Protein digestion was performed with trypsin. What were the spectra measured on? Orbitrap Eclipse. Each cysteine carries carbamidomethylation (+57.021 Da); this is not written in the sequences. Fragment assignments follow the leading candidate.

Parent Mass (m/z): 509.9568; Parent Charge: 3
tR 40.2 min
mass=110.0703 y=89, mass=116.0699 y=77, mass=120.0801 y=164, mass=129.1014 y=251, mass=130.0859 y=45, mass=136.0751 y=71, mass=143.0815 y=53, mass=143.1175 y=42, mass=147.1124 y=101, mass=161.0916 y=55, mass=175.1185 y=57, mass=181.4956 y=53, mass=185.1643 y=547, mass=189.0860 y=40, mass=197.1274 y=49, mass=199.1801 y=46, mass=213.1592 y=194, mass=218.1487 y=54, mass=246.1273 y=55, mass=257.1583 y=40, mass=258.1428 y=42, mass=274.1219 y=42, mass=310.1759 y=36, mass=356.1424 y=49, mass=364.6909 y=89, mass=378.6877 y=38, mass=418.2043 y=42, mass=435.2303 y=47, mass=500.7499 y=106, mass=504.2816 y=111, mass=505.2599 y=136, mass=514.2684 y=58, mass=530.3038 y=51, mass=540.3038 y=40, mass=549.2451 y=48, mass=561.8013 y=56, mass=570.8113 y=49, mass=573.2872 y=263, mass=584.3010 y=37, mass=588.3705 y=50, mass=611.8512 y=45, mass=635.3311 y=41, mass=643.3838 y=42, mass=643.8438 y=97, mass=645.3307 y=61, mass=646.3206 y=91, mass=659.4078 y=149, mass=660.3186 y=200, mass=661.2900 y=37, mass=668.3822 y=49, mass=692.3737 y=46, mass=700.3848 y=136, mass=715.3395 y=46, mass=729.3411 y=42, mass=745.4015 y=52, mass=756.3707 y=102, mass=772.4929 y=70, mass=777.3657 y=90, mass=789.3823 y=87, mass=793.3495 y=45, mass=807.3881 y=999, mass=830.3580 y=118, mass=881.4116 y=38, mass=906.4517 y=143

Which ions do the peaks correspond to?
imm. H at 110.0703, y1-H2O+ at 129.1014, y1-NH3+ at 130.0859, y1+ at 147.1124, y2-H2O+ at 257.1583, y2-NH3+ at 258.1428, b6++ at 378.6877, b7++ at 435.2303, precursor-NH3+++ at 504.2816, b9-H2O++ at 505.2599, b9++ at 514.2684, b10-H2O++ at 561.8013, b10++ at 570.8113, y5+ at 588.3705, y11-NH3++ at 635.3311, y11++ at 643.8438, y6+ at 659.4078, y12-CH4SO++ at 668.3822, b6-CH4SO+ at 692.3737, y12++ at 700.3848, b6+ at 756.3707, y7+ at 772.4929

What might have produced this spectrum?
- KLTM(ox)EHIASLLQK (99%)

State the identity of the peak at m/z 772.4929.
The peak at m/z 772.4929 is the ion y7+, which here means the last 7 residues (IASLLQK), charge 1+.